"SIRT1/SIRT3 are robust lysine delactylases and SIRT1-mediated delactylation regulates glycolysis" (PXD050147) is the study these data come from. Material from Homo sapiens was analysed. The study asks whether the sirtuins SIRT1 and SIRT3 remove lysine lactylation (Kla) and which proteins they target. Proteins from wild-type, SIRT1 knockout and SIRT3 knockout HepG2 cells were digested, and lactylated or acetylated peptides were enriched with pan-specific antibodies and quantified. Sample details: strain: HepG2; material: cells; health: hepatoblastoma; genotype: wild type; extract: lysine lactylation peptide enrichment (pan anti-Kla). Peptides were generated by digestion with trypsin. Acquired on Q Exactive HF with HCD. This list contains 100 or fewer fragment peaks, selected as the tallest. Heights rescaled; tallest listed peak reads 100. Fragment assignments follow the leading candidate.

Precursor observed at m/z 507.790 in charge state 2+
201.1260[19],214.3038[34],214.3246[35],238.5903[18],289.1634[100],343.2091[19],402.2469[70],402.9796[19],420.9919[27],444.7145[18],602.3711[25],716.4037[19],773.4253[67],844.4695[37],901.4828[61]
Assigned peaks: 289.1634 y3, 402.2469 y4, 602.3711 y5, 716.4037 y6, 773.4253 y7, 844.4695 y8, 901.4828 y9
ID: LGAGNK[Lactyl]IGGR
Posterior probability: 0.90
Modified residues: lactylation on K6; Molecular formula: C42H75N15O14; Monoisotopic mass: 1013.5618 Da; Backbone bonds with an ion: 7 of 9; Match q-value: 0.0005; Taxon: Homo sapiens; Residues whose order the peaks leave open: G8-R10